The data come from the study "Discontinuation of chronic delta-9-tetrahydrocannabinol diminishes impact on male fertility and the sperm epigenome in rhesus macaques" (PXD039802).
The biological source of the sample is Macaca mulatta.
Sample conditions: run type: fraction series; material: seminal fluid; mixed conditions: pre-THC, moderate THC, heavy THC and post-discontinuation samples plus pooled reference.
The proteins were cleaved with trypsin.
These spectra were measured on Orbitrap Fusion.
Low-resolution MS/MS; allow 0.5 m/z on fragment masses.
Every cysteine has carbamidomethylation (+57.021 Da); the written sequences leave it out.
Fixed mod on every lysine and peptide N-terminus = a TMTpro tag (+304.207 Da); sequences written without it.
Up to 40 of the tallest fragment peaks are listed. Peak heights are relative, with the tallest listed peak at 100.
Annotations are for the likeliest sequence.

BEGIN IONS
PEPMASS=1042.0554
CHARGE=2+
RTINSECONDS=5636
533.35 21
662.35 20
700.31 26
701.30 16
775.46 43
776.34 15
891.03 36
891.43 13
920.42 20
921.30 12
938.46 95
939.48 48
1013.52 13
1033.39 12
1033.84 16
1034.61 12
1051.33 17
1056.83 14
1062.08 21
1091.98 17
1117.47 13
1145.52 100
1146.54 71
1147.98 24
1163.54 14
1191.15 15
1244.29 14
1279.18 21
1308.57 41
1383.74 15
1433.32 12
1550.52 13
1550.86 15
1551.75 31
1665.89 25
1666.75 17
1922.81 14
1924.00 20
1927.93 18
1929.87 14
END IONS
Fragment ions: 700.31 -> y6; 920.42 -> y8 +GY; 1145.52 -> y10 +PQ; 1308.57 -> y11 +Y; 1550.86 -> y13 +EL; 1665.89 -> y14 +D; 533.35 -> b2 +LD; 662.35 -> b3 +E; 775.46 -> b4 +L; 938.46 -> b5 +Y; 1163.54 -> b7 +PQ; 1383.74 -> b9 +GY; 1033.84 -> prec-NH3 2+; 776.34 -> b4 iso1; 921.30 -> y8 iso1; 939.48 -> b5 iso1; 1146.54 -> y10 iso1; 1666.75 -> y14 iso1
Match: LDELYPQGYPESVIR (0.99)
Mods: only the fixed ones
Chemical formula: C89[13C]7H148N20[15N]2O29
Calculated mass: 2082.0958 Da
Explained intensity: 62%
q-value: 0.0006
Observed mass: 2082.096 Da